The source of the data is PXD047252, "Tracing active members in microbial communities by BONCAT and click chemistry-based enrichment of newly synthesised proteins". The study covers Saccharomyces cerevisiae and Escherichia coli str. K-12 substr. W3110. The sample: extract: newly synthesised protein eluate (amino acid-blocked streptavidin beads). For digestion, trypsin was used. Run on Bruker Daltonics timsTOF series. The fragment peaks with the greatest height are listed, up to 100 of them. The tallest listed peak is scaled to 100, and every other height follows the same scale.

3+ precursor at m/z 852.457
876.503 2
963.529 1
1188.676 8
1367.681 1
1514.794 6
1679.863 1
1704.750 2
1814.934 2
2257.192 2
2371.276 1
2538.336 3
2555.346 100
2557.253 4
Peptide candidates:
  ANITVNKNSVPNDPKSPFVTSGIR | probable
Chemical formula: C111H183N33O36 | Explained intensity: 93% | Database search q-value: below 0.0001 | Protein's organism: Escherichia coli | Order not fixed by the main ion series: A1-I3, T4-K7, N8-V10, P11-D13, P14-K15, P17-R24
Labelled peaks:
876.503  y8
963.529  y9
1188.676  y11
1514.794  y14
1814.934  y17
2257.192  y21
1367.681  b13
1679.863  b16
2555.346  p